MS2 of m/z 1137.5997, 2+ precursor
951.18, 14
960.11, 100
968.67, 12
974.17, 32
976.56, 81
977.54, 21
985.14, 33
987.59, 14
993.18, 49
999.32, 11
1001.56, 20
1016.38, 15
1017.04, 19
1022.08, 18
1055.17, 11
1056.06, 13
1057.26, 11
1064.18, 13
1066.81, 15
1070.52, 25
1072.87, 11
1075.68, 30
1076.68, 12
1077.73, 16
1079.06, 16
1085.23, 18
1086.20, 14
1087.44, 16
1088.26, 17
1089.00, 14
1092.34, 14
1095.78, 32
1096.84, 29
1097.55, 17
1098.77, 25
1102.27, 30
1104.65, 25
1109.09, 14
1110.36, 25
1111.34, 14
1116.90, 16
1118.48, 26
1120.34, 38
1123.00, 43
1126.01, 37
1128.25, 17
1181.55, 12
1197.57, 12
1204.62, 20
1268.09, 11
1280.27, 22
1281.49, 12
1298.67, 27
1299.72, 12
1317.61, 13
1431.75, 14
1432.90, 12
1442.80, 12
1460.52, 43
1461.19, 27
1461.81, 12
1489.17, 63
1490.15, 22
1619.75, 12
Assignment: ELLPAMTSNLEVPYDILVEK
How sure: very likely
Next best: none in contention
Modified residues: none
Elemental formula: C103H168N22O33S
Precursor mass error: -0.7 ppm
Bond coverage: 7 of 19
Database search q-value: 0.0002
Observed mass: 2273.185 Da
Order not fixed by the main ion series: E1-L3, P4-M6, T7-S8, P13-K20
Peak identities:
951.18, 14 n/a
960.11, 100 y(17)++
968.67, 12 n/a
974.17, 32 n/a
976.56, 81 y(8)
977.54, 21 y(8) isotope
985.14, 33 n/a
987.59, 14 n/a
993.18, 49 n/a
999.32, 11 n/a
1001.56, 20 n/a
1016.38, 15 n/a
1017.04, 19 n/a
1022.08, 18 n/a
1055.17, 11 n/a
1056.06, 13 n/a
1057.26, 11 n/a
1064.18, 13 n/a
1066.81, 15 n/a
1070.52, 25 b(10)
1072.87, 11 n/a
1075.68, 30 y(9)
1076.68, 12 y(9) isotope
1077.73, 16 n/a
1079.06, 16 n/a
1085.23, 18 n/a
1086.20, 14 n/a
1087.44, 16 n/a
1088.26, 17 n/a
1089.00, 14 n/a
1092.34, 14 n/a
1095.78, 32 n/a
1096.84, 29 n/a
1097.55, 17 n/a
1098.77, 25 n/a
1102.27, 30 n/a
1104.65, 25 n/a
1109.09, 14 n/a
1110.36, 25 n/a
1111.34, 14 n/a
1116.90, 16 n/a
1118.48, 26 n/a
1120.34, 38 n/a
1123.00, 43 n/a
1126.01, 37 n/a
1128.25, 17 n/a
1181.55, 12 b(11)-H2O
1197.57, 12 n/a
1204.62, 20 y(10)
1268.09, 11 n/a
1280.27, 22 n/a
1281.49, 12 n/a
1298.67, 27 b(12)
1299.72, 12 n/a
1317.61, 13 y(11)
1431.75, 14 y(12)
1432.90, 12 y(12) isotope
1442.80, 12 n/a
1460.52, 43 n/a
1461.19, 27 n/a
1461.81, 12 n/a
1489.17, 63 n/a
1490.15, 22 n/a
1619.75, 12 y(14)

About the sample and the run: Enzyme: trypsin. The spectra were recorded with CID fragmentation. Fragment m/z values are accurate only to about 0.5.